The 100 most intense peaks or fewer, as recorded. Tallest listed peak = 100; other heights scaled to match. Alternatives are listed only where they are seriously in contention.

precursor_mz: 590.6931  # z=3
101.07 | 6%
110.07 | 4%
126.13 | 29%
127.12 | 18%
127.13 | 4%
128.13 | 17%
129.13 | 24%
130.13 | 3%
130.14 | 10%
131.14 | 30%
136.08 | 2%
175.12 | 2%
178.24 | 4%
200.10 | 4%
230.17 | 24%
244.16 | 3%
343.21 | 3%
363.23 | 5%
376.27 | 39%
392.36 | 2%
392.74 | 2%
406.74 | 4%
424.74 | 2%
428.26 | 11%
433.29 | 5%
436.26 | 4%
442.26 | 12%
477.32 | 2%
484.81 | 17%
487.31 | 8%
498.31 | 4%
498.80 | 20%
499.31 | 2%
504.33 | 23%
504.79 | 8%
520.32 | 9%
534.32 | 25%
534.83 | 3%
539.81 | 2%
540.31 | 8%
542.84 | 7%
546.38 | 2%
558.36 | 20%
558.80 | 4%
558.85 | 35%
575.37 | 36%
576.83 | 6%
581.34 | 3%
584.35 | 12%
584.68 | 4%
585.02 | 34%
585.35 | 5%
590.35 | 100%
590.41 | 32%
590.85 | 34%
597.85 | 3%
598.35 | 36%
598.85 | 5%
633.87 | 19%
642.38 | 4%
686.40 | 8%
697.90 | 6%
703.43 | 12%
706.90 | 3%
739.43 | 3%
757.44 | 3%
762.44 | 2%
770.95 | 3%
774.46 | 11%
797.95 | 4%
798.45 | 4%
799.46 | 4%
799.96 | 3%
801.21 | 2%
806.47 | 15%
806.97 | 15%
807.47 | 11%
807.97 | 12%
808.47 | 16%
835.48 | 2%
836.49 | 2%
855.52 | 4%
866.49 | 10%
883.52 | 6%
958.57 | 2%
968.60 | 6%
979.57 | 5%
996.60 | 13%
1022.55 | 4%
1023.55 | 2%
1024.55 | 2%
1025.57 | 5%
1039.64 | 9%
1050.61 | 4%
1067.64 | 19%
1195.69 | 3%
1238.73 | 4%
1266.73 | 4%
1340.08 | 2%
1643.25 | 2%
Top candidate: (tmt)-LRPESALAQAQK(tmt) (99%)
Modifications: a TMT 6/10/11-plex tag on the N-terminus and a TMT 6/10/11-plex tag on K12; Chemical formula: C72[13C]8H138N20[15N]2O22; Monoisotopic mass: 1769.0565 Da; Precursor mass error: +0.5 ppm; Bond coverage: 8 of 11; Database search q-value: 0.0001; From protein: Translocase of outer mitochondrial membrane 70 (TOMM70, A0ABI7X7H0); Taxon: Felis catus; Measured neutral mass: 1769.057 Da
Assignments: immonium Q at 101.07, reporter at 126.13, reporter at 127.12, reporter at 127.13, reporter at 128.13, reporter at 129.13, reporter at 130.13, reporter at 130.14, reporter at 131.14, internal AQ at 200.10, tag ion at 230.17, y2-NH3++ at 244.16, b4++ at 363.23, y1 at 376.27, b5++ at 406.74, b6++ at 442.26, y2-NH3 at 487.31, b7++ at 498.80, b7++ M+1 at 499.31, y2 at 504.33, b8++ at 534.32, b8++ M+1 at 534.83, y3 at 575.37, p-NH3+++ at 585.02, p-NH3+++ M+1 at 585.35, b9++ at 598.35, b9++ M+1 at 598.85, b10++ at 633.87, y4-NH3 at 686.40, b11++ at 697.90, y4 at 703.43, y5-NH3 at 757.44, y5 at 774.46, a6 at 855.52, b6-NH3 at 866.49, b6 at 883.52, a7 at 968.60, b7-NH3 at 979.57, b7 at 996.60, a8 at 1039.64, b8-NH3 at 1050.61, b8 at 1067.64, b9 at 1195.69, a10 at 1238.73, b10 at 1266.73

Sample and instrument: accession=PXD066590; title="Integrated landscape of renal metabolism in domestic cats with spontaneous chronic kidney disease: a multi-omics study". The sample material stems from Felis catus. Sample details: material: kidney cortex. The peptides result from digestion with trypsin. Note that the instrument was Orbitrap Fusion Lumos.